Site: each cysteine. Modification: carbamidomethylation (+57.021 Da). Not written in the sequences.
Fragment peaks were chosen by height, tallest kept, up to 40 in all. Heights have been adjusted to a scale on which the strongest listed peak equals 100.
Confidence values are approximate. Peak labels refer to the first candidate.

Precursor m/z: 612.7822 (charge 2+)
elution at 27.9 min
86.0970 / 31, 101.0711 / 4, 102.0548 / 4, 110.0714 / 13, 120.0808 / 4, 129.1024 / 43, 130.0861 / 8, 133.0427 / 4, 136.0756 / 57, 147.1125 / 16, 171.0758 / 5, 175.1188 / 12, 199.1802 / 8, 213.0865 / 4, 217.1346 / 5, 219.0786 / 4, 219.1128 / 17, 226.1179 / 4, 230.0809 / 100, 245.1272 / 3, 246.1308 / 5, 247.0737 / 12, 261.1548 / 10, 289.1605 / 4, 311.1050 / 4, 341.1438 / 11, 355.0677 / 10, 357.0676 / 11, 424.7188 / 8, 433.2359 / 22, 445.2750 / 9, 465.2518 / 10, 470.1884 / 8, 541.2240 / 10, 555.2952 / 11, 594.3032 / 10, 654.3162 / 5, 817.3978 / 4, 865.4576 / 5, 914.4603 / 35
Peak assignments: 136.0756 -> imm. Y, 129.1024 -> y1-H2O, 914.4603 -> y8, 86.0970 -> imm. L/I, 147.1125 -> y1, 341.1438 -> int PDQ, 541.2240 -> int PDQEA, 261.1548 -> y2, 445.2750 -> y4, 470.1884 -> int PDQE, 130.0861 -> y1-NH3, 311.1050 -> b2, 102.0548 -> imm. E, 817.3978 -> y7, 101.0711 -> imm. Q
Peptide: YM(ox)PDQEALNK
Chance of being right: 99%
Formula: C52H81N13O19S
Calculated monoisotopic mass: 1223.5492 Da
Intensity explained: 46%
Bonds covered: 5 of 9
From protein: Diaphanous (DPMN_113377, A0A9D4KIK3)
Protein's organism: Dreissena polymorpha

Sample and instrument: This sample is of Dreissena polymorpha origin. Proteogenomic study of zebra mussel hemolymph combining RNA-seq-derived protein databases with shotgun proteomics to discover immune proteins in hemocytes and plasma. Four hemolymph-derived protein samples were analysed. Digestion was done with trypsin. Measurements were performed with Q Exactive as the instrument.